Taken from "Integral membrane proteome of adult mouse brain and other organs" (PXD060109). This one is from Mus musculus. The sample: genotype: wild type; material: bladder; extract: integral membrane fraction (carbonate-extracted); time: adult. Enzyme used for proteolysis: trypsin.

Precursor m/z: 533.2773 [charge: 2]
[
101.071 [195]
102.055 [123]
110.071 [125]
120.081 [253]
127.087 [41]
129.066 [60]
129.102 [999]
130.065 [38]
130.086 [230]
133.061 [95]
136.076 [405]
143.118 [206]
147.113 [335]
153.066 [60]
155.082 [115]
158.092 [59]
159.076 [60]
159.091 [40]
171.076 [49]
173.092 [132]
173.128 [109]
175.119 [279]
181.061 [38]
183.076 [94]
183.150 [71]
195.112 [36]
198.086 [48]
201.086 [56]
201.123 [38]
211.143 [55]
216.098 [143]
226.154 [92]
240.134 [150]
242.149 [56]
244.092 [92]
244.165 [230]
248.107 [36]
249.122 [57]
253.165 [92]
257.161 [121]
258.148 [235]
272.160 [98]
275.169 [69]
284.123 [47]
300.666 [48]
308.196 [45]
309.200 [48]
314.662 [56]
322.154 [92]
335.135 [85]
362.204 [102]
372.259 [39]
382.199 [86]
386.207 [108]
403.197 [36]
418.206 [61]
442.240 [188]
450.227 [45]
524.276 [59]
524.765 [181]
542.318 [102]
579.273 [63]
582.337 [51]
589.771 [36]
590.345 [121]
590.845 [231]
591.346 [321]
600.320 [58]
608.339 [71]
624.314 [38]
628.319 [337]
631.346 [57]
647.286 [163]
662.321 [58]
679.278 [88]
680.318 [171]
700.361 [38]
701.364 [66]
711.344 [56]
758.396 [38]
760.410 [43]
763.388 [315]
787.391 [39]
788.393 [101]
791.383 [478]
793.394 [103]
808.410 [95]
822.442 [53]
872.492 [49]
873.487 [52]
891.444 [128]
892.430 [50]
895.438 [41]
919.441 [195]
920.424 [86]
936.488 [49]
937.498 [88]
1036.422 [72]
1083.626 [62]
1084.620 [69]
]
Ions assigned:
mz,ion
147.11,y1 +K
275.17,y2 +Q
624.31,y4 +WY
442.24,b3 +IRD(+57.02)
628.32,b4 +W
314.66,b4^2
791.38,b5 +Y
919.44,b6 +Q
129.10,y1-H2O
130.09,y1-NH3
257.16,y2-H2O
258.15,y2-NH3
253.17,b2-NH3
600.32,a4
763.39,a5
891.44,a6
524.28,parent-H2O^2
524.77,parent-NH3^2
101.07,imm(Q)
136.08,imm(Y)
159.09,imm(W)
Proposed sequence: IRD(+57.02)WYQK
P(correct): 60%
Close rivals: (+57.02)-IRDWYQK (25%)
Same sequence; the site is what is uncertain.